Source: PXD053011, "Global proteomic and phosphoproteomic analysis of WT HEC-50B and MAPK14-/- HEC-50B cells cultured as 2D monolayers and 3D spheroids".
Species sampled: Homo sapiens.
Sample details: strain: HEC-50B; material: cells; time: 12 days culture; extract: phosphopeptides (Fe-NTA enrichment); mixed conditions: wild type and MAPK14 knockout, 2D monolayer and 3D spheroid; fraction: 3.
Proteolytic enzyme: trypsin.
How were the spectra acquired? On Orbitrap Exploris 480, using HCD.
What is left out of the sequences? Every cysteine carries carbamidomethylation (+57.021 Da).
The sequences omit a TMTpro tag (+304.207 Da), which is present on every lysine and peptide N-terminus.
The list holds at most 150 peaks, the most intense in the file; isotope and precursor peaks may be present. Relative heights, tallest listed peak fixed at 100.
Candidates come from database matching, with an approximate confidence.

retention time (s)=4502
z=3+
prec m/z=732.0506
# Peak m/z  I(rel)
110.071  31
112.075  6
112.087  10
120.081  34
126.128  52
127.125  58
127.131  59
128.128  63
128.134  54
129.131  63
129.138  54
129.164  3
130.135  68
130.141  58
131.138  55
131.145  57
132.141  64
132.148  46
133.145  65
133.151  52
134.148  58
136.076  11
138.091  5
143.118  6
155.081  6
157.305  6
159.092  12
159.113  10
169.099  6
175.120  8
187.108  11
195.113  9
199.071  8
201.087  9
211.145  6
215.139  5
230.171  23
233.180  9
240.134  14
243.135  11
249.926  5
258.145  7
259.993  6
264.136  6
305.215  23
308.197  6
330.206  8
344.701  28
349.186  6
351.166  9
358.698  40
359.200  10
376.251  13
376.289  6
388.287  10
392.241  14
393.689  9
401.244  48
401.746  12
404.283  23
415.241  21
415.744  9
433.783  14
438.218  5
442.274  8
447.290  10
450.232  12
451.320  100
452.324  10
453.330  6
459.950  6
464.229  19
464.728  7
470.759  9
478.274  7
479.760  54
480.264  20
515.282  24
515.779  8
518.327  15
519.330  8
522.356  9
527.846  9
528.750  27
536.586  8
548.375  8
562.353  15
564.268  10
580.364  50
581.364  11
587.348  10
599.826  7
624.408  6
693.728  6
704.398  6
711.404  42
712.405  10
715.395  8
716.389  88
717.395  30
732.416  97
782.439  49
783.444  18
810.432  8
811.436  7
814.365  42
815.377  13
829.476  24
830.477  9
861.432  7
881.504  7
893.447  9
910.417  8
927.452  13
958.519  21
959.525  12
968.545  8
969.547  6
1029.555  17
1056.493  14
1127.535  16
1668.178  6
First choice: AAAS(ph)EIEAVSVAMEK
Posterior probability: 99%
Modified residues: phosphorylation on S4 | Chemical formula: C79[13C]14H159N18[15N]4O33PS | Error: +2.3 ppm | Intensity explained: 63% | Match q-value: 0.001 | From protein: DNA excision repair protein ERCC-5 (ERCC5, P28715) | Species: Homo sapiens | Measured neutral mass: 2193.130 Da | Specificity: one end was not made by the enzyme | Stretches of unproven order: S4-E5
Peak assignments: reporter = 126.13; reporter = 127.13; reporter = 127.13; reporter = 128.13; reporter = 128.13; reporter = 129.13; reporter = 129.14; reporter = 130.14; reporter = 130.14; reporter = 131.14; reporter = 131.15; reporter = 132.14; reporter = 132.15; reporter = 133.15; reporter = 133.15; reporter = 134.15; int AVS-18 = 240.13; int AVS = 258.15; cleaved tag = 305.22; b1 = 376.25; b2 = 447.29; y1 = 451.32; y1 13C = 452.32; y1 13C2 = 453.33; b3 = 518.33; b3 13C = 519.33; y2-18 = 562.35; y2 = 580.36; y2 13C = 581.36; b4-98 = 587.35; y3 = 711.40; y3 13C = 712.41; b5-98 = 716.39; b5-98 13C = 717.40; y4 = 782.44; y4 13C = 783.44; b5 = 814.37; b6-98 = 829.48; b6-98 13C = 830.48; y5 = 881.50; b6 = 927.45; b7-98 = 958.52; b7-98 13C = 959.53; y6 = 968.55; y6 13C = 969.55; b8-98 = 1029.56; b7 = 1056.49; b8 = 1127.54